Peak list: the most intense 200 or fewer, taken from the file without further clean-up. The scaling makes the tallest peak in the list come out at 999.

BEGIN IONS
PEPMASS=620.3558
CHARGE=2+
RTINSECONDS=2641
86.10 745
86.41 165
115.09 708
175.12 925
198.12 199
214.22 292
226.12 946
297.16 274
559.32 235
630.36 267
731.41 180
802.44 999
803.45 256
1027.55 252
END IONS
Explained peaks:
y1	175.12
y5	559.32
y6	630.36
y7	731.41
y8	802.44
y10	1027.55
internal-PQ-28	198.12
internal-PQ	226.12
internal-PQA	297.16
L/I immonium	86.10
y8 M+1	803.45
Candidate peptides:
1) IVPQATAGVVER (99%)
Modifications: none | Explained intensity: 82% | Cleavages seen: 6 of 11 | Measured neutral mass: 1238.697 Da | Residues the ladder does not order: I1-V2, P3-Q4, G8-E11

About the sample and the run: The sample derives from Microbacterium sp. LEw-1055. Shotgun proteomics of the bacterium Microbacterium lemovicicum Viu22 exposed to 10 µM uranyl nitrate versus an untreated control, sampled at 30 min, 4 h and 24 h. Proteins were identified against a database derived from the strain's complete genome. Sample details: strain: Viu22. Protease for the digest: trypsin. Data were collected on Q Exactive HF.